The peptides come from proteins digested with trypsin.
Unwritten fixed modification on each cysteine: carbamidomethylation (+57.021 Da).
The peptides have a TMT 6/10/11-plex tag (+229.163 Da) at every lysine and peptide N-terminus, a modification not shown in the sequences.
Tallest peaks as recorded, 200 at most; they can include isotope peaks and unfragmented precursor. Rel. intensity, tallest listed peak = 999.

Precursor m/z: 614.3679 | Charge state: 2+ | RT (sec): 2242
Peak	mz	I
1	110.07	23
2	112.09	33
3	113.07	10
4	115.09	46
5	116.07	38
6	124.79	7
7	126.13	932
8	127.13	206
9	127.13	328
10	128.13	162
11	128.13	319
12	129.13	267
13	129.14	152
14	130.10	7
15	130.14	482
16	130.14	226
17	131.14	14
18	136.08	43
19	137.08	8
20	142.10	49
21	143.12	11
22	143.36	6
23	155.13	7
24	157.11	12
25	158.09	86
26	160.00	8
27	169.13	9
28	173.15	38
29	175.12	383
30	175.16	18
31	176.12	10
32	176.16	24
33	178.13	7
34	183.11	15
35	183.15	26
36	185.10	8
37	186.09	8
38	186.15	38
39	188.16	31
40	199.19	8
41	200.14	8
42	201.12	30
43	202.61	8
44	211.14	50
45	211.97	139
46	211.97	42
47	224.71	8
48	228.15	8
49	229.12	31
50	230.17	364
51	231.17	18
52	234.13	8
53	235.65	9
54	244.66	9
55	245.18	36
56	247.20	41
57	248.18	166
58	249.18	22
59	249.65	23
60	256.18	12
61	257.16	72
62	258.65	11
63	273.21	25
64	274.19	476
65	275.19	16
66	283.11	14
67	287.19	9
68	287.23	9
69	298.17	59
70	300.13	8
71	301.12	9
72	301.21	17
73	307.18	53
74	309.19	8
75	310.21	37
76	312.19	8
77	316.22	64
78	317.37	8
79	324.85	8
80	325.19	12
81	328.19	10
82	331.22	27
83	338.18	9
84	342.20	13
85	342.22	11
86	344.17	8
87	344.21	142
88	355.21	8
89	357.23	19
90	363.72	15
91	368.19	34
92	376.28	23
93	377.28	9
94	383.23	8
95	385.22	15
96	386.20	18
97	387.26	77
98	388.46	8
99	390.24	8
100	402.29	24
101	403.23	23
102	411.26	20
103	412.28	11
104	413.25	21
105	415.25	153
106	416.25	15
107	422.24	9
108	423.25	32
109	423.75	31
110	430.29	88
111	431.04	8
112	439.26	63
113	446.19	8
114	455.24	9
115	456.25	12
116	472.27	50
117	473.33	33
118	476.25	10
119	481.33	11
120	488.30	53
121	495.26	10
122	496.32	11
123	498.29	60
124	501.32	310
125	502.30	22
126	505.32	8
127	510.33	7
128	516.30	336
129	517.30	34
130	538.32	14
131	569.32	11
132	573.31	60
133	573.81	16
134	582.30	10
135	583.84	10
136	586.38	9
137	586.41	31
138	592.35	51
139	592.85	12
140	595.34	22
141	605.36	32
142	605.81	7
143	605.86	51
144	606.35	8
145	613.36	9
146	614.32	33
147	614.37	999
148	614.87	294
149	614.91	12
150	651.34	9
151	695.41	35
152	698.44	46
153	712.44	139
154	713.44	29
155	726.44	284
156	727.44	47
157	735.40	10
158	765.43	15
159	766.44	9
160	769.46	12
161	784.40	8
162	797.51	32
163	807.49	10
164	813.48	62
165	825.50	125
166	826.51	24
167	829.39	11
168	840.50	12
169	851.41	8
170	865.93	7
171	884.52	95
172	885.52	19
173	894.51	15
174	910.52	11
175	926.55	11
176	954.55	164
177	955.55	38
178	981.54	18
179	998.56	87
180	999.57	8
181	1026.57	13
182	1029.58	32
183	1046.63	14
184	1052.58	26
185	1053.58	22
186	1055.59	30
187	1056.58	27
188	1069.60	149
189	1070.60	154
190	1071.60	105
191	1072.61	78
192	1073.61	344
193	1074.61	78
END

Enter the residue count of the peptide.
Peptide length = 9 residues.

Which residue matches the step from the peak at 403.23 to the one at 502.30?
The gap is 99.07, which matches valine (V), residue mass 99.07.

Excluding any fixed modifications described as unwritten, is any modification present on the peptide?
The answer is no.

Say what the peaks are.
175.12 -> y1 +R | 274.19 -> y2 +V | 403.23 -> y3 +E | 502.30 -> y4 +V | 712.44 -> y6 +PL | 813.48 -> y7 +T | 884.52 -> y8 +A | 344.21 -> b1 +N | 415.25 -> b2 +A | 516.30 -> b3 +T | 726.44 -> b5 +PL | 825.50 -> b6 +V | 954.55 -> b7 +E | 157.11 -> y1-H2O | 158.09 -> y1-NH3 | 256.18 -> y2-H2O | 257.16 -> y2-NH3 | 385.22 -> y3-H2O | 386.20 -> y3-NH3 | 695.41 -> y6-NH3 | 498.29 -> b3-H2O | 595.34 -> b4-H2O | 807.49 -> b6-H2O | 316.22 -> a1 | 387.26 -> a2 | 488.30 -> a3 | 698.44 -> a5 | 797.51 -> a6 | 926.55 -> a7 | 605.36 -> precursor-H2O^2+ | 605.86 -> precursor-NH3^2+ | 614.37 -> precursor^2+ | 183.15 -> PL-CO internal | 201.12 -> VE-CO internal | 211.14 -> PL internal | 229.12 -> VE internal | 310.21 -> PLV internal | 312.19 -> TPL internal | 328.19 -> VEV internal | 342.20 -> LVE internal | 383.23 -> ATPL internal | 411.26 -> TPLV internal | 439.26 -> PLVE internal | 538.32 -> PLVEV internal | 112.09 -> immonium R-NH3 | 230.17 -> whole tag | 126.13 -> reporter | 127.13 -> reporter | 127.13 -> reporter | 128.13 -> reporter | 128.13 -> reporter | 129.13 -> reporter | 129.14 -> reporter | 130.14 -> reporter | 130.14 -> reporter | 131.14 -> reporter | 176.12 -> y1 iso1 | 231.17 -> whole tag iso1 | 275.19 -> y2 iso1 | 416.25 -> b2 iso1 | 517.30 -> b3 iso1 | 606.35 -> precursor-NH3^2+ iso1 | 614.87 -> precursor^2+ iso1 | 713.44 -> y6 iso1 | 727.44 -> b5 iso1 | 826.51 -> b6 iso1 | 885.52 -> y8 iso1 | 955.55 -> b7 iso1

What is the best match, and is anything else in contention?
NATPLVEVR
Confidence in the match: near certain
Other contenders: -

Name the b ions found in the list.
b1, b2, b3, b5, b6 and b7.